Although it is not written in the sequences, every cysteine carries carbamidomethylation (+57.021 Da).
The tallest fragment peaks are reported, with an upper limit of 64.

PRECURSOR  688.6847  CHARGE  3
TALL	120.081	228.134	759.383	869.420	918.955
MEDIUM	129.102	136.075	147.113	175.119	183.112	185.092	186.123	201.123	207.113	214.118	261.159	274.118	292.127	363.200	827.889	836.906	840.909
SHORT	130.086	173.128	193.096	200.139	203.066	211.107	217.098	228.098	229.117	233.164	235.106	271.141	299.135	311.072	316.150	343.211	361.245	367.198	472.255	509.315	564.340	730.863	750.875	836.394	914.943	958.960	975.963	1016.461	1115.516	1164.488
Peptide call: INVGYPSPEEEREIIYR
Reliability: high
Measured neutral mass: 2063.032 Da
Marked peaks: 136.075 is Imm-Y, 175.119 is y1+, 185.092 is int. PS, 186.123 is int. NV-CO, 200.139 is a2+, 211.107 is b2-NH3+, 214.118 is int. NV, 228.134 is b2+, 271.141 is int. NVG, 367.198 is b4-NH3+, 564.340 is y4+, 750.875 is y12-NH3++, 759.383 is y12++, 840.909 is y13++, 869.420 is y14++, 918.955 is y15++, 975.963 is y16++

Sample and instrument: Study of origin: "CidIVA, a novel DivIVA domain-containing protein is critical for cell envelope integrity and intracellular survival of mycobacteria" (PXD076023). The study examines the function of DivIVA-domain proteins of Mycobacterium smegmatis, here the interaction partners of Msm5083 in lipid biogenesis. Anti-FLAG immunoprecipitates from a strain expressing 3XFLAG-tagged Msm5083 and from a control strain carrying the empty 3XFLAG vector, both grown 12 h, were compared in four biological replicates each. Sample conditions: organism: Mycobacterium smegmatis; material: cell lysate immunoprecipitate; treatment: anti-FLAG pull-down; time: 12 h growth. The protease used was trypsin. Setup: orbitrap, HCD.